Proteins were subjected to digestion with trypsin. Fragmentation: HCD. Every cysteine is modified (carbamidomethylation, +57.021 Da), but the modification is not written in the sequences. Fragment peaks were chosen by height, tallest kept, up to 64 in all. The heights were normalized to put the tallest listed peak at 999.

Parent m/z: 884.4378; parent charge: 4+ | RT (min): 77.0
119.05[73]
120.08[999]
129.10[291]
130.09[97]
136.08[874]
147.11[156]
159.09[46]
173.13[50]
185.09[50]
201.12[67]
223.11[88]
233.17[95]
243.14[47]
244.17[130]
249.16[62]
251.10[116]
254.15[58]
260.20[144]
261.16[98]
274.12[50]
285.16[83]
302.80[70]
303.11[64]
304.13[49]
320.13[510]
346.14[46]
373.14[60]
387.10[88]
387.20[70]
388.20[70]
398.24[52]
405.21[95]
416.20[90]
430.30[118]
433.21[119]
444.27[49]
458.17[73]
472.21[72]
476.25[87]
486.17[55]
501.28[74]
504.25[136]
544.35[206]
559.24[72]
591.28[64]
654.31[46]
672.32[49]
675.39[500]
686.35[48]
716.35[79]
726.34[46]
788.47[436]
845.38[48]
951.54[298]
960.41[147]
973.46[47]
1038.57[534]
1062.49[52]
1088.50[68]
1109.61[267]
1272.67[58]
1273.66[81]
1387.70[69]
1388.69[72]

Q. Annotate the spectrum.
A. 147.11 is y1 +K | 260.20 is y2 +I | 430.30 is y4 +GI | 544.35 is y5 +N | 675.39 is y6 +M | 788.47 is y7 +I | 951.54 is y8 +Y | 1038.57 is y9 +S | 1109.61 is y10 +A | 1272.67 is y11 +Y | 1387.70 is y12 +D | 320.13 is b3 +GDF | 433.21 is b4 +L | 504.25 is b5 +A | 591.28 is b6 +S | 1062.49 is b10 | 129.10 is y1-H2O | 130.09 is y1-NH3 | 686.35 is b7-H2O | 405.21 is a4 | 476.25 is a5 | 173.13 is internal SL-CO | 201.12 is internal SL | 223.11 is internal SY-CO | 233.17 is internal FL-CO | 243.14 is internal LE | 251.10 is internal SY | 261.16 is internal FL | 285.16 is internal NGI | 303.11 is internal MNG | 373.14 is internal QED | 398.24 is internal NGII | 416.20 is internal IMNG | 472.21 is internal LEND | 120.08 is immonium F | 136.08 is immonium Y | 1273.66 is y11 isotope

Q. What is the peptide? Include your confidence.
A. GDFLASLENDIKPAFGTNQEDYASYIMNGIIK, confident, 99%

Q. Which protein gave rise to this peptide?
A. Vesicle-fusing ATPase (Nsf, P46460, Mus musculus), residues 478 to 509; it is shared, with other genes numbering 1.

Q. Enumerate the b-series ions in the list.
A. b3, b4, b5, b6 and b10.